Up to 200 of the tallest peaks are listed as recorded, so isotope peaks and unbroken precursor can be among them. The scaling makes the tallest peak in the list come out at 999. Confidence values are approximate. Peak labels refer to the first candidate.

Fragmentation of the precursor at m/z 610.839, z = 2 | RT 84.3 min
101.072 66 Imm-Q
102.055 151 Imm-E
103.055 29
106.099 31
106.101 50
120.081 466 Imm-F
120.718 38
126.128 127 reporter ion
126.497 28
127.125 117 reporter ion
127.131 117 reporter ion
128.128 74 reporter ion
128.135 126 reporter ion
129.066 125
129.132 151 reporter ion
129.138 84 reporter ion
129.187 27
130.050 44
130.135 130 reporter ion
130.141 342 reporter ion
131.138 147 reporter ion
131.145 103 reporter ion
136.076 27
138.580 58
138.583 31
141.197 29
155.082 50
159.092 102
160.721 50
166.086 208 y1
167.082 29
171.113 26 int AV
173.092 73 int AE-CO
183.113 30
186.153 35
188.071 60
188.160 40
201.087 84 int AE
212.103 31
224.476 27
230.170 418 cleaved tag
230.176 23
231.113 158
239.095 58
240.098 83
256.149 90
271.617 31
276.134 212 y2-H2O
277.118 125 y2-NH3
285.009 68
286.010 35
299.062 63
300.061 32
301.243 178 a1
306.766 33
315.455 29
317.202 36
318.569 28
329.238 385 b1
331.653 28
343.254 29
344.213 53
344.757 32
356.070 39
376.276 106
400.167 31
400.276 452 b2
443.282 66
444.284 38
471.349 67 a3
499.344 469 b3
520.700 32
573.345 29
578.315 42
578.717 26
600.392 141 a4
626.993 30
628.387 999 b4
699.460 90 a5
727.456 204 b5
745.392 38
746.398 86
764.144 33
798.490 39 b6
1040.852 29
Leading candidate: [TMT6plex]-VAVEVAEQF
Certainty: 0.99
Modified residues: a TMT 6/10/11-plex tag on the N-terminus | Theoretical neutral mass: 1219.6651 Da | Cleavages seen: 7 of 8 | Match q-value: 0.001 | From protein: GH03305p (Phgdh, Q9VKI8) | Species: Drosophila melanogaster | Precursor neutral mass: 1219.663 Da | Peptide ends: one end was not made by the enzyme | Stretches of unproven order: E7-Q8

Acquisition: The analysed material came from Drosophila melanogaster. Recorded for this sample: material: whole embryos; time: 3-5 h after egg laying (post-MZT); extract: iPOND streptavidin pull-down of EdU-labelled nascent chromatin; multiplexed conditions: EdU pulse and thymidine chase replicates. The sample was digested using trypsin. The data were collected using HCD fragmentation.